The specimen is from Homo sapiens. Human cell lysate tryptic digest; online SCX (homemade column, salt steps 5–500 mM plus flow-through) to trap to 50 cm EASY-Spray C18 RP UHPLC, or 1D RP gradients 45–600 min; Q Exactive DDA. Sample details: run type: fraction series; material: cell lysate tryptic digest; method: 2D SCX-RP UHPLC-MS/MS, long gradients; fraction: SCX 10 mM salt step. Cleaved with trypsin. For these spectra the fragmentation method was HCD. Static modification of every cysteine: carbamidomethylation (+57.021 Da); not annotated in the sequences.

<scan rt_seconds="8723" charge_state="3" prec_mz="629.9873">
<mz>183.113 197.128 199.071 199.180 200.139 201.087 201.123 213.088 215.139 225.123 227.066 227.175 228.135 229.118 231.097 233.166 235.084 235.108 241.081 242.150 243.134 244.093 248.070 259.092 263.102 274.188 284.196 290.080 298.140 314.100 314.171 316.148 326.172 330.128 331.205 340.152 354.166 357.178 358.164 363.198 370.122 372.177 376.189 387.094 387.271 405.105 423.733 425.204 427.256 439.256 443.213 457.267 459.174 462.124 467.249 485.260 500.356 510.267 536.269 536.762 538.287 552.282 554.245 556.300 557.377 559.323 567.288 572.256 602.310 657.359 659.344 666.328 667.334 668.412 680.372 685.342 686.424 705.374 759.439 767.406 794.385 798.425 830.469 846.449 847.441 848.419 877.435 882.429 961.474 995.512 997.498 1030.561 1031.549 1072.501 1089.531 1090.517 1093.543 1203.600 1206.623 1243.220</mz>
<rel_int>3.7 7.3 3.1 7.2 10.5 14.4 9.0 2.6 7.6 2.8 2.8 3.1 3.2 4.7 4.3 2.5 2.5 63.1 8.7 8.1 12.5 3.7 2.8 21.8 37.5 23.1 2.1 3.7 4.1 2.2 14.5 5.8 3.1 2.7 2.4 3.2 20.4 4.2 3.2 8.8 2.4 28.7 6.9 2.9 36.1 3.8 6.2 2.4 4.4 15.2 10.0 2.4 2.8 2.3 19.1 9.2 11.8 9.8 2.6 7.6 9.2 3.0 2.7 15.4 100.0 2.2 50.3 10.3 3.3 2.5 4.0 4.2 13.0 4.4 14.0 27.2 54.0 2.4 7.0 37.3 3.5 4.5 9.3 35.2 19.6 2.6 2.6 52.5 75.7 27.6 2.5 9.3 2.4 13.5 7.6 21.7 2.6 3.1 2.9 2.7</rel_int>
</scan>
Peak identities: y2 +VR (274.188), y3 +I (387.271), y4 +L (500.356), y5 +G (557.377), y6 +E (686.424), y7 +C (846.449), y7^2 (423.733), y8 +D (961.474), y9 +Q[+0.9840] (1090.517), y10 +L (1203.600), y10^2 (602.310), b2 +EE (259.092), b3 +L (372.177), b4 +I (485.260), b5 +A (556.300), b6 +E (685.342), b7 +L (798.425), y6-H2O (668.412), y9-H2O (1072.501), y9-H2O^2 (536.762), b2-H2O (241.081), b3-H2O (354.166), b4-H2O (467.249), b5-H2O (538.287), b6-H2O (667.334), a2 (231.097), a4 (457.267), int. LI-CO (199.180), int. AE (201.087), int. EL-CO (215.139), int. EL-H2O (225.123), int. LI (227.175), int. EL (243.134), int. GLI (284.196), int. CE (290.080), int. IAE (314.171), int. LQ[+0.9840]D (358.164), int. Q[+0.9840]DC (405.105), int. ELIA (427.256), int. AELQ[+0.9840] (443.213)
Best candidate: EELIAELQ[+0.9840]DCEGLIVR - 0.90; alternatively EELIAELQDCEGLIVR selected as M+1 - 0.05
Deamidation and a 13C precursor both add about 1 Da.
Monoisotopic mass: 1886.9295 Da | Mass error: +5.6 ppm | From protein: D-3-phosphoglycerate dehydrogenase (PHGDH, O43175) | Protein positions: 39-54 | Species: Homo sapiens | Measured neutral mass: 1886.940 Da | Order not shown by the fragments: V15-R16